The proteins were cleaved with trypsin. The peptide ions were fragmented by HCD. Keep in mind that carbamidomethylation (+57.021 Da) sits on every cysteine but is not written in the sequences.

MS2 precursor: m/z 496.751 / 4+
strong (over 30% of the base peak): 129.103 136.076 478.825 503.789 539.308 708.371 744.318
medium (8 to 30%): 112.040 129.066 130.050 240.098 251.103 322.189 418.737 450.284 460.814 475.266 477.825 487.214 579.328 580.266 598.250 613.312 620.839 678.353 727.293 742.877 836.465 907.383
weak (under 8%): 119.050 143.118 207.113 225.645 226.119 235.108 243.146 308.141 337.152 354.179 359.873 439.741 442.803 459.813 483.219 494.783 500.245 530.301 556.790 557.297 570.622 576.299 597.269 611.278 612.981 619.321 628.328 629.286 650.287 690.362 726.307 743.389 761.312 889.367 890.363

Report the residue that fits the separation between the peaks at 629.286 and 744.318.
The spacing of 115.032 matches aspartate (D), whose residue mass is 115.027.

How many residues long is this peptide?
Length: 16 residues.

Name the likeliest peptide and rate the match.
(ac)-SQNKEDYAGLKEEFRK (99%)

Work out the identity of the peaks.
ion	m/z
int AG	129.066
y1-H2O	129.103
b1	130.050
Imm-Y	136.076
int YA-CO	207.113
y3++	225.645
int YA	235.108
b2-H2O	240.098
int NK	243.146
y9+++	359.873
y6++	418.737
y3	450.284
b4-NH3	483.219
int NKED	487.214
y8-H2O++	494.783
b4	500.245
y8++	503.789
y9-H2O++	530.301
y9++	539.308
y14+++	576.299
y4	579.328
b5-H2O	611.278
y10++	620.839
b5	629.286
y11++	678.353
y5-H2O	690.362
y5	708.371
b6-H2O	726.307
b6-NH3	727.293
y12++	742.877
b6	744.318
y6	836.465
b7-H2O	889.367
b7-NH3	890.363
b7	907.383

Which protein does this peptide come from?
Glutathione S-transferase omega-1 (GSTO1, P78417), residues 133 to 148.

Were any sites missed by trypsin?
Yes, 3: after K4, K11 and R15.

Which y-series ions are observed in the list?
y3, y4, y5, y6, y8, y9, y10, y11, y12 and y14.

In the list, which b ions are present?
b1, b4, b5, b6 and b7.